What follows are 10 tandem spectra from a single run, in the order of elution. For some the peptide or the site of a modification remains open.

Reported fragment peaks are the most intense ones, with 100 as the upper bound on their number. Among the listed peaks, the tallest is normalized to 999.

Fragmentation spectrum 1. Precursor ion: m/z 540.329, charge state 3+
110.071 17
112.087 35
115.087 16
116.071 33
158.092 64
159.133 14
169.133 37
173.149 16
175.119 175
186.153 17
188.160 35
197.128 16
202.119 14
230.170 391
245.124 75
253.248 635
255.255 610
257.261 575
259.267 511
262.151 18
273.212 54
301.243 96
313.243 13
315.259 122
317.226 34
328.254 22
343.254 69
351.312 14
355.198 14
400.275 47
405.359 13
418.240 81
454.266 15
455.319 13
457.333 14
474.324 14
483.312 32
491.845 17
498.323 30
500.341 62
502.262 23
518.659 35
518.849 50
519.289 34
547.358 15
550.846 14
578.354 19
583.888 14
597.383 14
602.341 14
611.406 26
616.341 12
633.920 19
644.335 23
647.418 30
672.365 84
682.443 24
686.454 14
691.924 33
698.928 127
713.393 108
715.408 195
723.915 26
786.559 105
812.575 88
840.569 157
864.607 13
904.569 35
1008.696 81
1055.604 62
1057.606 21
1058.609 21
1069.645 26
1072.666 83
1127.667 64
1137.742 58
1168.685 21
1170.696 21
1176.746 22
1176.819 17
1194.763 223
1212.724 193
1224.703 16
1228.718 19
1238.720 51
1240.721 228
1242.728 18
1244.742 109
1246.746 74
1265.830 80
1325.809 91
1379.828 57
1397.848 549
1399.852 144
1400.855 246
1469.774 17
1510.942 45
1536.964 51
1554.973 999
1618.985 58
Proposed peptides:
  [+229.1629]-LGM[+15.9949]K[+229.1629]PVTGVSR: very likely
Backbone bonds with an ion: 8 of 10 | Measured neutral mass: 1617.965 Da | Order taken from the database: P5-V6, G8-V9
Peak assignments:
m/z 175.119: y1 +R
m/z 262.151: y2 +S
m/z 418.240: y4 +GV
m/z 519.289: y5 +T
m/z 715.408: y7 +PV
m/z 1072.666: y8 +K[+229.1629]
m/z 343.254: b1 +[+229.1629]-L
m/z 400.275: b2 +G
m/z 904.569: b4 +M[+15.9949]K[+229.1629]
m/z 550.846: b6++ +PV
m/z 158.092: y1-NH3
m/z 245.124: y2-NH3
m/z 502.262: y5-NH3
m/z 1212.724: y10-CH4SO
m/z 483.312: b3-CH4SO
m/z 840.569: b4-CH4SO
m/z 1137.742: b7-CH4SO
m/z 1194.763: b8-CH4SO
m/z 315.259: a1
m/z 112.087: immonium R-NH3
m/z 230.170: intact tag

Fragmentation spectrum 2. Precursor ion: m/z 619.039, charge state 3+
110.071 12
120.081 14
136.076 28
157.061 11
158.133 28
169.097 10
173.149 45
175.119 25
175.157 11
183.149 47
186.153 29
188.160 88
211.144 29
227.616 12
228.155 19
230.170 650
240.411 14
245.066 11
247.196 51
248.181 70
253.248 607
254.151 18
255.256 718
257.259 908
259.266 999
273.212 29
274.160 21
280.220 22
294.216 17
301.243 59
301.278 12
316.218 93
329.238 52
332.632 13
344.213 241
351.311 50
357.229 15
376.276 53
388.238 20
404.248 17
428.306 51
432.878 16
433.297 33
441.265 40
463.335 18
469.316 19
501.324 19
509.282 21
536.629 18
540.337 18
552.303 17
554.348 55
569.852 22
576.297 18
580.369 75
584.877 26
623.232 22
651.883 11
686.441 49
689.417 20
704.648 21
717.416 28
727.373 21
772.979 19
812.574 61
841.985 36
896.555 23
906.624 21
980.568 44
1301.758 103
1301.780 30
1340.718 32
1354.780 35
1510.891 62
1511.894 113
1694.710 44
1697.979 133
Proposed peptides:
  [+229.1629]-NPIYSNK[+229.1629]FGK[+229.1629]: very likely
Backbone bonds with an ion: 8 of 9 | Measured neutral mass: 1854.095 Da | Order taken from the database: S5-N6
Peak assignments:
m/z 376.276: y1 +K[+229.1629]
m/z 433.297: y2 +G
m/z 580.369: y3 +F
m/z 469.316: y4++ +K[+229.1629]
m/z 569.852: y6++ +SN
m/z 1301.758: y7 +Y
m/z 1511.894: y9 +PI
m/z 344.213: b1 +[+229.1629]-N
m/z 441.265: b2 +P
m/z 554.348: b3 +I
m/z 717.416: b4 +Y
m/z 316.218: a1
m/z 689.417: a4
m/z 120.081: immonium F
m/z 136.076: immonium Y
m/z 230.170: intact tag

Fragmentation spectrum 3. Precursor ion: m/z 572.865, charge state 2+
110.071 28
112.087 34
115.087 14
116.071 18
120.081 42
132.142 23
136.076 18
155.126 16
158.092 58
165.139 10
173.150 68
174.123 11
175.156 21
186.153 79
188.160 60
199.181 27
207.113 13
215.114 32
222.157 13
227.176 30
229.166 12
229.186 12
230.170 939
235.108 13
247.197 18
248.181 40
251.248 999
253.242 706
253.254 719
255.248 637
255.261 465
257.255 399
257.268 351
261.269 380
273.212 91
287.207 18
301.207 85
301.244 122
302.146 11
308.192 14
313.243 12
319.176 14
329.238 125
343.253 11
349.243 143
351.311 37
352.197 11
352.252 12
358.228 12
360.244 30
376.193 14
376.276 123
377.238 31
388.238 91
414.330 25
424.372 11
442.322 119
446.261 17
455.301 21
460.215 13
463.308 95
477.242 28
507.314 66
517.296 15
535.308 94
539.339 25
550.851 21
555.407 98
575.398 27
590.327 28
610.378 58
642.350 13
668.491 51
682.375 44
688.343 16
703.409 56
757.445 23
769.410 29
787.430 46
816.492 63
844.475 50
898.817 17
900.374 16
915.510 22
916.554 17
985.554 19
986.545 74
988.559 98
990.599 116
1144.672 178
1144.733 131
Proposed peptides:
  [+229.1629]-VIILTGSGR: very likely
Backbone bonds with an ion: 6 of 8 | Measured neutral mass: 1143.715 Da | Order taken from the database: S7-R9
Peak assignments:
m/z 319.176: y3 +SGR
m/z 376.193: y4 +G
m/z 477.242: y5 +T
m/z 590.327: y6 +L
m/z 703.409: y7 +I
m/z 816.492: y8 +I
m/z 329.238: b1 +[+229.1629]-V
m/z 442.322: b2 +I
m/z 555.407: b3 +I
m/z 668.491: b4 +L
m/z 158.092: y1-NH3
m/z 215.114: y2-NH3
m/z 302.146: y3-NH3
m/z 460.215: y5-NH3
m/z 301.244: a1
m/z 414.330: a2
m/z 112.087: immonium R-NH3
m/z 230.170: intact tag

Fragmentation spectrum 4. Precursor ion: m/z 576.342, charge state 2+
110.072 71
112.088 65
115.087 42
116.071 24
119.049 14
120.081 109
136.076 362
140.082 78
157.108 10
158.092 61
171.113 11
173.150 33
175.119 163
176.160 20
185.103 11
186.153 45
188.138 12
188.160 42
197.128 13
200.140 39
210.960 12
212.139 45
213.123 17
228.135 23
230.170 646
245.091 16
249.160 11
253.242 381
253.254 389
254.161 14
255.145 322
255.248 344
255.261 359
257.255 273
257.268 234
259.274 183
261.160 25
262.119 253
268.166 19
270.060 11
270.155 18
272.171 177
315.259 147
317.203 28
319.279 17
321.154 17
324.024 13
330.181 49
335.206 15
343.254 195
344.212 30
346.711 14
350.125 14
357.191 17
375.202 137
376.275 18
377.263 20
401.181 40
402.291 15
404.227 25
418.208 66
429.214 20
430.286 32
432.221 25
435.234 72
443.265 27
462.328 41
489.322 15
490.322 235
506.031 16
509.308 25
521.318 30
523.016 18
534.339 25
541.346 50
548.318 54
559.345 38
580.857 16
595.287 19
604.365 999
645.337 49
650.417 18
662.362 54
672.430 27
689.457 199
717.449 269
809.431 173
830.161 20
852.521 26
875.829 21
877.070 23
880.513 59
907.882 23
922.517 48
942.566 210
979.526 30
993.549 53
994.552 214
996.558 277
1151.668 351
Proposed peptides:
  [+229.1629]-IFNIYPR: near certain
Backbone bonds with an ion: 6 of 6 | Measured neutral mass: 1150.669 Da | Order taken from the database: none
Peak assignments:
m/z 175.119: y1 +R
m/z 272.171: y2 +P
m/z 435.234: y3 +Y
m/z 548.318: y4 +I
m/z 662.362: y5 +N
m/z 809.431: y6 +F
m/z 343.254: b1 +[+229.1629]-I
m/z 490.322: b2 +F
m/z 604.365: b3 +N
m/z 717.449: b4 +I
m/z 880.513: b5 +Y
m/z 157.108: y1-H2O
m/z 158.092: y1-NH3
m/z 254.161: y2-H2O
m/z 255.145: y2-NH3
m/z 418.208: y3-NH3
m/z 645.337: y5-NH3
m/z 315.259: a1
m/z 462.328: a2
m/z 689.457: a4
m/z 852.521: a5
m/z 375.202: FNI internal
m/z 112.088: immonium R-NH3
m/z 120.081: immonium F
m/z 136.076: immonium Y
m/z 230.170: intact tag

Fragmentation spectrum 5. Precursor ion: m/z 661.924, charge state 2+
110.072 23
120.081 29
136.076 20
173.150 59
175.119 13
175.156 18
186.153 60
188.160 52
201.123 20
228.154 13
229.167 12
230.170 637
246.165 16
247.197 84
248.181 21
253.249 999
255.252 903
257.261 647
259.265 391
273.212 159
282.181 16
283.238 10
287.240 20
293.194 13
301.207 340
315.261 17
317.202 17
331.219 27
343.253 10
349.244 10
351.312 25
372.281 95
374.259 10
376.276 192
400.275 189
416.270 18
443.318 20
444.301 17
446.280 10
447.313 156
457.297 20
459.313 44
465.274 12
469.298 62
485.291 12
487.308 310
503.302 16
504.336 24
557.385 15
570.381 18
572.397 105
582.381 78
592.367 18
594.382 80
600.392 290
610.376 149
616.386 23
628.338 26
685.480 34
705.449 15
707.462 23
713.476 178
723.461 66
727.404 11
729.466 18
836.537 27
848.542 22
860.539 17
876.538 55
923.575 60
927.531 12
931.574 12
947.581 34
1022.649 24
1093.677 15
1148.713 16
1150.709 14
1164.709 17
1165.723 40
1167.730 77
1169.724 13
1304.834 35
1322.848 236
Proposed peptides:
  [+229.1629]-LGSLLFSK[+229.1629]: likely
Measured neutral mass: 1321.833 Da
Peak assignments:
m/z 376.276: y1 +K[+229.1629]
m/z 610.376: y3 +FS
m/z 723.461: y4 +L
m/z 836.537: y5 +L
m/z 923.575: y6 +S
m/z 343.253: b1 +[+229.1629]-L
m/z 400.275: b2 +G
m/z 487.308: b3 +S
m/z 600.392: b4 +L
m/z 713.476: b5 +L
m/z 860.539: b6 +F
m/z 947.581: b7 +S
m/z 446.280: y2-NH3
m/z 592.367: y3-H2O
m/z 705.449: y4-H2O
m/z 469.298: b3-H2O
m/z 582.381: b4-H2O
m/z 315.261: a1
m/z 372.281: a2
m/z 459.313: a3
m/z 572.397: a4
m/z 685.480: a5
m/z 1322.848: precursor
m/z 120.081: immonium F
m/z 230.170: intact tag

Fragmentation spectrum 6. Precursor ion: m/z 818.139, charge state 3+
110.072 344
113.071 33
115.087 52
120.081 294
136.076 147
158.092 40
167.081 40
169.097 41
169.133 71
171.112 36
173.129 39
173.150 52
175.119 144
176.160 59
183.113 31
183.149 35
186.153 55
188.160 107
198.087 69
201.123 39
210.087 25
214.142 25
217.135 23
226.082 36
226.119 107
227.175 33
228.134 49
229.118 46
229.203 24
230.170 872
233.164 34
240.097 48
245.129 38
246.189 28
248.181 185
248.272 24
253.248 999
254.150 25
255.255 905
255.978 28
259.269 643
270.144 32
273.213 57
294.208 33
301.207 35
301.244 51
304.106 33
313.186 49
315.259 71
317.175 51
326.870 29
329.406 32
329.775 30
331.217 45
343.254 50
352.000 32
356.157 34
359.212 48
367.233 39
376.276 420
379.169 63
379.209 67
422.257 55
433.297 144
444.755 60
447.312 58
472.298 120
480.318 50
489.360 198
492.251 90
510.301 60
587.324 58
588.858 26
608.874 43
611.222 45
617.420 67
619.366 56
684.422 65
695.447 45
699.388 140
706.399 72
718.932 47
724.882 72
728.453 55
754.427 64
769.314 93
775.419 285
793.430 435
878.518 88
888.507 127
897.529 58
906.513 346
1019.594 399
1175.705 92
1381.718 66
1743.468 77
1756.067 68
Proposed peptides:
  [+229.1629]-ELFSSILLAGGTASMQQLK[+229.1629]: near certain
Backbone bonds with an ion: 10 of 18 | Measured neutral mass: 2451.395 Da | Order taken from the database: L8-Q16
Peak assignments:
m/z 376.276: y1 +K[+229.1629]
m/z 489.360: y2 +L
m/z 617.420: y3 +Q
m/z 359.212: b1 +[+229.1629]-E
m/z 472.298: b2 +L
m/z 619.366: b3 +F
m/z 706.399: b4 +S
m/z 793.430: b5 +S
m/z 906.513: b6 +I
m/z 1019.594: b7 +L
m/z 728.453: y4-NH3
m/z 775.419: b5-H2O
m/z 888.507: b6-H2O
m/z 331.217: a1
m/z 878.518: a6
m/z 120.081: immonium F
m/z 230.170: intact tag

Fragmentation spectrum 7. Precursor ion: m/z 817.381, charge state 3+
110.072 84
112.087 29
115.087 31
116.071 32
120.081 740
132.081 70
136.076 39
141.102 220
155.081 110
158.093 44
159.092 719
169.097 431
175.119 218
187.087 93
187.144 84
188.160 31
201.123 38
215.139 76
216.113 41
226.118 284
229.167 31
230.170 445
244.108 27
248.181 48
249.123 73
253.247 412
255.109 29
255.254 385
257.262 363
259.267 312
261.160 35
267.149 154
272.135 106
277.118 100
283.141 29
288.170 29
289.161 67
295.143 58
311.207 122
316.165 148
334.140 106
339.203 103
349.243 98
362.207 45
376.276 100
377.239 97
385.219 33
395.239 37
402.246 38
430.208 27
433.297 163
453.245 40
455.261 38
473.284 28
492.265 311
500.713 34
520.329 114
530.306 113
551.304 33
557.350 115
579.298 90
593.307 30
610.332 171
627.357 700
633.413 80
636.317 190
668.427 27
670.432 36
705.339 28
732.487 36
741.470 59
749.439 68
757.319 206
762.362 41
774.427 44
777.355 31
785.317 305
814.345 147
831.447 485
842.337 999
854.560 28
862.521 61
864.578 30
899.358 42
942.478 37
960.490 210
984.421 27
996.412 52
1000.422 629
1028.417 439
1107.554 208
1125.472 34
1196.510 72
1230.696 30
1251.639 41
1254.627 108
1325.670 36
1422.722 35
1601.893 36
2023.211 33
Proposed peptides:
  [+229.1629]-FDSGC[+45.9877]GWPAFFEGFPGAINR: very likely
Measured neutral mass: 2449.121 Da
Peak assignments:
m/z 175.119: y1 +R
m/z 289.161: y2 +N
m/z 402.246: y3 +I
m/z 473.284: y4 +A
m/z 530.306: y5 +G
m/z 627.357: y6 +P
m/z 774.427: y7 +F
m/z 831.447: y8 +G
m/z 960.490: y9 +E
m/z 1107.554: y10 +F
m/z 1254.627: y11 +F
m/z 1325.670: y12 +A
m/z 1422.722: y13 +P
m/z 377.239: b1 +[+229.1629]-F
m/z 492.265: b2 +D
m/z 579.298: b3 +S
m/z 636.317: b4 +G
m/z 785.317: b5 +C[+45.9877]
m/z 842.337: b6 +G
m/z 1028.417: b7 +W
m/z 1125.472: b8 +P
m/z 1196.510: b9 +A
m/z 158.093: y1-NH3
m/z 272.135: y2-NH3
m/z 385.219: y3-NH3
m/z 610.332: y6-NH3
m/z 942.478: y9-H2O
m/z 349.243: a1
m/z 551.304: a3
m/z 757.319: a5
m/z 814.345: a6
m/z 1000.422: a7
m/z 141.102: PA-CO internal
m/z 155.081: PG internal
m/z 169.097: PA internal
m/z 216.113: GW-CO internal
m/z 226.118: PGA internal
m/z 244.108: GW internal
m/z 249.123: FE-CO internal
m/z 267.149: FF-CO internal
m/z 277.118: FE internal
m/z 295.143: FF internal
m/z 316.165: PAF internal
m/z 334.140: FEG internal
m/z 339.203: PGAI internal
m/z 453.245: PGAIN internal
m/z 112.087: immonium R-NH3
m/z 120.081: immonium F
m/z 159.092: immonium W
m/z 230.170: intact tag

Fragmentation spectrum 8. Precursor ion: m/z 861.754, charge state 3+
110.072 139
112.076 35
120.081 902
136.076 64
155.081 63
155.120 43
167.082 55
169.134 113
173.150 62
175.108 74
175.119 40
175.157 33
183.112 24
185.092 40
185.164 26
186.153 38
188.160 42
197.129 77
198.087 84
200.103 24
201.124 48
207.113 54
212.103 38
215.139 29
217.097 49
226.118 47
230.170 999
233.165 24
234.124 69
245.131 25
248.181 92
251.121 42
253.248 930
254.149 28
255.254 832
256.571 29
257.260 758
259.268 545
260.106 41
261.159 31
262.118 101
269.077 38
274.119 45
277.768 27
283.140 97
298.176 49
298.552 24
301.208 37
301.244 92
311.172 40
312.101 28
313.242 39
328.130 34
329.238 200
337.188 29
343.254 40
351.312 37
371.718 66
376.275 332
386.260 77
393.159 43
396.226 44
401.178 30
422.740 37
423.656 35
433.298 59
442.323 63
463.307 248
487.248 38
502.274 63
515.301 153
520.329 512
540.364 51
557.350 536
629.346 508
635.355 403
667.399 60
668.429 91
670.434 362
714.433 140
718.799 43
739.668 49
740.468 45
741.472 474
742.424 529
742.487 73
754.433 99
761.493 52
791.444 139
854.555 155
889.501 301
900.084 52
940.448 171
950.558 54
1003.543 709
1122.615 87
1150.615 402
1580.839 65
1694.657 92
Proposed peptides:
  [+229.1629]-VGENLFNFMQSFC[+45.9877]GVDGSK[+229.1629]: very likely
Measured neutral mass: 2582.240 Da
Peak assignments:
m/z 376.275: y1 +K[+229.1629]
m/z 463.307: y2 +S
m/z 520.329: y3 +G
m/z 635.355: y4 +D
m/z 791.444: y6 +GV
m/z 396.226: y6++
m/z 940.448: y7 +C[+45.9877]
m/z 329.238: b1 +[+229.1629]-V
m/z 386.260: b2 +G
m/z 515.301: b3 +E
m/z 629.346: b4 +N
m/z 742.424: b5 +L
m/z 889.501: b6 +F
m/z 1003.543: b7 +N
m/z 1150.615: b8 +F
m/z 301.244: a1
m/z 714.433: a5
m/z 1122.615: a8
m/z 393.159: NFM internal
m/z 120.081: immonium F
m/z 230.170: intact tag

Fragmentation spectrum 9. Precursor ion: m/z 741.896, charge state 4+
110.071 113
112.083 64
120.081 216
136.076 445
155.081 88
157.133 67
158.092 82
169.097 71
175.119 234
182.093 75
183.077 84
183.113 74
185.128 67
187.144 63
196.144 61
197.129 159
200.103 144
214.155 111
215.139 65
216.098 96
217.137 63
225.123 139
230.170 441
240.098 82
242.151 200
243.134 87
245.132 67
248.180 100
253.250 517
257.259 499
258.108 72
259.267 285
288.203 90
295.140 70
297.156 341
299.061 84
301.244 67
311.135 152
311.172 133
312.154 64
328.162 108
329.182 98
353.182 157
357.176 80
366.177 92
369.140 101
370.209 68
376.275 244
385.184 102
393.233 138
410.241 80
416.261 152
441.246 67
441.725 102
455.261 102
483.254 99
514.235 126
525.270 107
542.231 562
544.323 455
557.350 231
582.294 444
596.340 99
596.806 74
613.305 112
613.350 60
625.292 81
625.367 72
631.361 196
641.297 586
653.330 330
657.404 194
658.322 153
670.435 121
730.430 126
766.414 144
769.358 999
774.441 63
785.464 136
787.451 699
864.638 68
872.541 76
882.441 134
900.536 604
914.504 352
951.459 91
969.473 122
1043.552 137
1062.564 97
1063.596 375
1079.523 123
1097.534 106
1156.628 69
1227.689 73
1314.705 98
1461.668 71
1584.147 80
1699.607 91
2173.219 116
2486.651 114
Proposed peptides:
  [+229.1629]-YC[+45.9877]VQLSQIQAQISALEEQLQQIR: very likely
Measured neutral mass: 2963.555 Da
Peak assignments:
m/z 175.119: y1 +R
m/z 288.203: y2 +I
m/z 416.261: y3 +Q
m/z 544.323: y4 +Q
m/z 657.404: y5 +L
m/z 785.464: y6 +Q
m/z 914.504: y7 +E
m/z 1043.552: y8 +E
m/z 1156.628: y9 +L
m/z 1314.705: y11 +SA
m/z 393.233: b1 +[+229.1629]-Y
m/z 542.231: b2 +C[+45.9877]
m/z 641.297: b3 +V
m/z 769.358: b4 +Q
m/z 882.441: b5 +L
m/z 969.473: b6 +S
m/z 1097.534: b7 +Q
m/z 158.092: y1-NH3
m/z 951.459: b6-H2O
m/z 1079.523: b7-H2O
m/z 514.235: a2
m/z 613.305: a3
m/z 311.172: QLS-H2O internal
m/z 328.162: QAQ internal
m/z 329.182: QLS internal
m/z 370.209: QIQ internal
m/z 441.246: QIQA internal
m/z 136.076: immonium Y
m/z 230.170: intact tag

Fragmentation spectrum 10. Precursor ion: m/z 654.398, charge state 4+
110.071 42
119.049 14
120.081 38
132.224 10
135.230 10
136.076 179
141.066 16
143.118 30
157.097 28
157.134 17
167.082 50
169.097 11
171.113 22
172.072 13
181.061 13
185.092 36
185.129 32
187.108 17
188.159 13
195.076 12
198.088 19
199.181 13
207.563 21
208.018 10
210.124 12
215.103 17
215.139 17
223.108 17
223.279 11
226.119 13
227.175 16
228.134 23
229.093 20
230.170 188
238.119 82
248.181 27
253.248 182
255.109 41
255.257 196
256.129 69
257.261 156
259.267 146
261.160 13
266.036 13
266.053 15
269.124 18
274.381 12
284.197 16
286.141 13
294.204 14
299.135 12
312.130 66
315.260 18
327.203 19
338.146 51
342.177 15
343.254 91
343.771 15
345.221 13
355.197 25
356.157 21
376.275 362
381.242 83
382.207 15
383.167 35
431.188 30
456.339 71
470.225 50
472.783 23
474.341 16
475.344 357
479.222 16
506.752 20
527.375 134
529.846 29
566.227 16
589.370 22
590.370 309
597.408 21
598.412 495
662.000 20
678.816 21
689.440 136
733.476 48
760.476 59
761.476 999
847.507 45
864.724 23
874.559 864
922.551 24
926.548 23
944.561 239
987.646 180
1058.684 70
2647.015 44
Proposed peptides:
  [+229.1629]-IIAAYLLAVLGGNTAPSAVDVK[+229.1629]: near certain
Backbone bonds with an ion: 15 of 21 | Measured neutral mass: 2613.563 Da | Order taken from the database: V9-A15
Peak assignments:
m/z 376.275: y1 +K[+229.1629]
m/z 475.344: y2 +V
m/z 590.370: y3 +D
m/z 689.440: y4 +V
m/z 345.221: y4++
m/z 760.476: y5 +A
m/z 847.507: y6 +S
m/z 944.561: y7 +P
m/z 472.783: y7++
m/z 343.254: b1 +[+229.1629]-I
m/z 456.339: b2 +I
m/z 527.375: b3 +A
m/z 598.412: b4 +A
m/z 761.476: b5 +Y
m/z 874.559: b6 +L
m/z 987.646: b7 +L
m/z 1058.684: b8 +A
m/z 926.548: y7-H2O
m/z 315.260: a1
m/z 733.476: a5
m/z 143.118: AV-CO internal
m/z 157.097: PS-CO internal
m/z 157.134: IA-CO internal
m/z 167.082: PS-H2O internal
m/z 169.097: AP internal
m/z 171.113: AV internal
m/z 172.072: GN internal
m/z 185.092: PS internal
m/z 185.129: IA internal
m/z 187.108: VD-CO internal
m/z 199.181: LL-CO internal
m/z 215.103: VD internal
m/z 227.175: LL internal
m/z 228.134: LGG internal
m/z 229.093: GGN internal
m/z 238.119: APS-H2O internal
m/z 256.129: APS internal
m/z 284.197: LAV internal
m/z 286.141: AVD internal
m/z 327.203: VLGG internal
m/z 342.177: LGGN internal
m/z 355.197: PSAV internal
m/z 470.225: PSAVD internal
m/z 136.076: immonium Y
m/z 230.170: intact tag

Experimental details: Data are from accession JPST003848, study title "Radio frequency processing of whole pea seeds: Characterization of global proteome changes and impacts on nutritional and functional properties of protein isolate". Taxon: Lathyrus oleraceus subsp. oleraceus. Experimental condition: material: seed protein isolate. Proteins were proteolysed with trypsin. Spectra from Q Exactive.